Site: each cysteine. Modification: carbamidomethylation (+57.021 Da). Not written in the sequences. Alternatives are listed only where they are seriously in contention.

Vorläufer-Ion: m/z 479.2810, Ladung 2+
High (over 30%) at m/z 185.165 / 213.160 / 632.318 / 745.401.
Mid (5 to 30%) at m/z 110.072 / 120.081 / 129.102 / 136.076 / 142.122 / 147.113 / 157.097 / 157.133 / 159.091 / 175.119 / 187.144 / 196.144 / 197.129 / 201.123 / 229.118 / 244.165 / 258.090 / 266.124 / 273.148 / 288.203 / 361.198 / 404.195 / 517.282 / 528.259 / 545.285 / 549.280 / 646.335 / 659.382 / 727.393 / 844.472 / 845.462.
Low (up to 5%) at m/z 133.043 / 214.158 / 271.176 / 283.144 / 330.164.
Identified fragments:
175.119 → y1 +R
288.203 → y2 +I
545.285 → y4 +PC
273.148 → y4^2
632.318 → y5 +S
745.401 → y6 +L
844.472 → y7 +V
213.160 → b2 +IV
271.176 → y2-NH3
528.259 → y4-NH3
727.393 → y6-H2O
185.165 → a2
201.123 → int LS
258.090 → int PC
133.043 → imm C(cam)
Sequence: IVLSPCIR (0.99)
Monoisotopic mass: 956.5477 Da
Bonds covered: 6 of 7
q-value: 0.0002
Taxon: Neurospora crassa
Order taken from the database: P5-C6

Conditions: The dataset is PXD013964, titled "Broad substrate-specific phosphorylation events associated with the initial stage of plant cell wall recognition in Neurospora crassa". Biological source: Neurospora crassa. Sample conditions: strain: FGSC 2489; genotype: wild type; medium: Vogel's salts, pre-grown on 2% sucrose; treatment: glucomannodextrins; dose: 2 mM; time: 2 minute. Digest: trypsin. Measured on Q Exactive.